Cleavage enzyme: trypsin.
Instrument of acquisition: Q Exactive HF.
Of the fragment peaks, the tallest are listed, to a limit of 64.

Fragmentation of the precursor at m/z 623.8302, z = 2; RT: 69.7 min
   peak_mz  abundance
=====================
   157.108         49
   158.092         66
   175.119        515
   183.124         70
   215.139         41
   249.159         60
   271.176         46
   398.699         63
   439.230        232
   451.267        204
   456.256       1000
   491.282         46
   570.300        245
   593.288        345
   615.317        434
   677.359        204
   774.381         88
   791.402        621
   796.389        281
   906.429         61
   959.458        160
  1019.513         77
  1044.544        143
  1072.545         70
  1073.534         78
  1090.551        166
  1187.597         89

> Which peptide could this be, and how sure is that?
RALDNPEYIR 99%

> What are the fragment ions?
* 157.11 = y1-H2O
* 158.09 = y1-NH3
* 175.12 = y1
* 271.18 = y2-NH3
* 398.70 = b7^2
* 439.23 = b4-NH3
* 451.27 = y3
* 456.26 = b4
* 570.30 = b5
* 615.32 = precursor-NH3^2
* 677.36 = y5
* 774.38 = y6-NH3
* 791.40 = y6
* 796.39 = b7
* 906.43 = y7
* 959.46 = b8
* 1019.51 = y8
* 1044.54 = a9
* 1072.55 = b9
* 1073.53 = y9-NH3
* 1090.55 = y9